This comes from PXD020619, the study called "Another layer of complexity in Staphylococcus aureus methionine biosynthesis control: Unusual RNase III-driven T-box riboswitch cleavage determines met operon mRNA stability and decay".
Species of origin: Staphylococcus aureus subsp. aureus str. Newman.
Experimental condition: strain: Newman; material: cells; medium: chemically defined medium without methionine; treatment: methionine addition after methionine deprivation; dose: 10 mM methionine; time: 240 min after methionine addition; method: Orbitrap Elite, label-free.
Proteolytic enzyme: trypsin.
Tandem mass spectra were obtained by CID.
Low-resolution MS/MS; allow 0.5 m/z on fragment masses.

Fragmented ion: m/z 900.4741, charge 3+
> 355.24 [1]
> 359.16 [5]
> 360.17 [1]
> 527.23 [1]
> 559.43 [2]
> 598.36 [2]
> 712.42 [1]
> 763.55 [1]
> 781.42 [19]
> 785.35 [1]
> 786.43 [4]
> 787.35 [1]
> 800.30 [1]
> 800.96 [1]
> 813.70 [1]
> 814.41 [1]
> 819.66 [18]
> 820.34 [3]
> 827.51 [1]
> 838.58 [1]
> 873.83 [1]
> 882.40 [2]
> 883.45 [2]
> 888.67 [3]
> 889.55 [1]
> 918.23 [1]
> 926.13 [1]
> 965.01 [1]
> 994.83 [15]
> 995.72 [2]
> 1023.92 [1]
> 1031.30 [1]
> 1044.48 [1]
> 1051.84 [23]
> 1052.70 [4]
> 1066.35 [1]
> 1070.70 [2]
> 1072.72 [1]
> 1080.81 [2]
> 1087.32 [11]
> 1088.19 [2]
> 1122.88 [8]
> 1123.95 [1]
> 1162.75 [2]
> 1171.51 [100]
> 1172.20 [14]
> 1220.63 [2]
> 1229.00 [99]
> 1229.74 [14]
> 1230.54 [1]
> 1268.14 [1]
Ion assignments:
| m/z | ion |
|---|---|
| 1171.51 | y(23)++ |
| 1229.00 | y(24)++ |
| 1051.84 | y(20)++ |
| 781.42 | y(23)+++ or a(8) |
| 819.66 | b(16)-H2O++ or y(24)+++ |
| 994.83 | y(19)++ |
| 1087.32 | y(21)++ |
| 1122.88 | y(22)++ |
| 359.16 | b(3) |
| 360.17 | b(3) M+1 |
Proposed peptide: [Carbamidomethyl]-SVDPAANPYMALAAILEAGLDGIKNK - 35%